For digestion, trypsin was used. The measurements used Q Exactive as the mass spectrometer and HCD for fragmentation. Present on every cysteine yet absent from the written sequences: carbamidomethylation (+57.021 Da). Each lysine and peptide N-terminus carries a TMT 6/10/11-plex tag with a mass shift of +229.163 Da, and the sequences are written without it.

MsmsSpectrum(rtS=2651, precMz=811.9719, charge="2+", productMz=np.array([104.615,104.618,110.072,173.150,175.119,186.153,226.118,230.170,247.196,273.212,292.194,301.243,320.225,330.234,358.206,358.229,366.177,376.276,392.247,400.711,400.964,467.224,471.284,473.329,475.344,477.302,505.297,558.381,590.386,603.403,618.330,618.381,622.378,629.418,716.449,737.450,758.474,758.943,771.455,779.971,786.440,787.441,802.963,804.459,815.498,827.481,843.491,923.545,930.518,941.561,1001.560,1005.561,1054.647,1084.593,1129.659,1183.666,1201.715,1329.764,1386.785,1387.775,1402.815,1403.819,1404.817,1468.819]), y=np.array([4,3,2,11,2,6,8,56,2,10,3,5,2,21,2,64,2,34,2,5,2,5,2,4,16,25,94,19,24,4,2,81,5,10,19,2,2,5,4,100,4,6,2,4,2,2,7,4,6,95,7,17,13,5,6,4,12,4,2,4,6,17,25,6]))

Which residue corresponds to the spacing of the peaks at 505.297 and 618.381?
The residue matching the gap of 113.084 is leucine or isoleucine (L/I), residue mass 113.084.

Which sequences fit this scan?
QFLPQSAM(ox)VK
Posterior probability: 99%

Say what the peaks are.
779.971  p-64^2
941.561  y7-64
505.297  b2
618.381  b3
358.229  b1
230.170  tag ion
376.276  y1
477.302  a2
590.386  a3
330.234  a1
558.381  y3-64
716.449  y5-64
1005.561  y7
475.344  y2
1054.647  y8-64
1201.715  y9-64
629.418  y4-64
226.118  PQ internal
843.491  b5
1001.560  b7
930.518  b6
1084.593  b8-64
622.378  y3
1183.666  b9-64
802.963  p-18^2
815.498  a5